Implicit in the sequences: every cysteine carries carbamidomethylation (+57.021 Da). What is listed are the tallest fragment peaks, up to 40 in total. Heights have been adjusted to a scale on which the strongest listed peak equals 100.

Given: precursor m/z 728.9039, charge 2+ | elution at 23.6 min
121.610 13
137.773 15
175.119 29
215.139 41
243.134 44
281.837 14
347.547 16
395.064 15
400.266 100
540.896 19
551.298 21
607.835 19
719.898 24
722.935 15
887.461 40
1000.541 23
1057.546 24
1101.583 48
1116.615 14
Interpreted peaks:
400.266  y3
1101.583  y9
243.134  b2
215.139  a2
887.461  y7
175.119  y1
719.898  prec-H2O^2
1057.546  b9
1000.541  y8
551.298  y9^2
607.835  y10^2
Proposed sequence: ELLTLDEKDPKR
Probability: 0.99
Alternatives: nothing close
Theoretical neutral mass: 1455.7933 Da; Intensity explained: 77%; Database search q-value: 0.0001

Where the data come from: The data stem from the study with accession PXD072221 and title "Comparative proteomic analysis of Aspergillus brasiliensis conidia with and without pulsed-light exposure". The sample was obtained from Aspergillus brasiliensis CBS 101740. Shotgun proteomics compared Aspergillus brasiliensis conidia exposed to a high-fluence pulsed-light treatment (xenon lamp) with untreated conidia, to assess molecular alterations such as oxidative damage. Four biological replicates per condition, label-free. Recorded for this sample: strain: CBS 101740; material: conidia; treatment: pulsed light; dose: 1.24 J/cm2. Protein digestion was performed with trypsin. Data were collected on Q Exactive HF.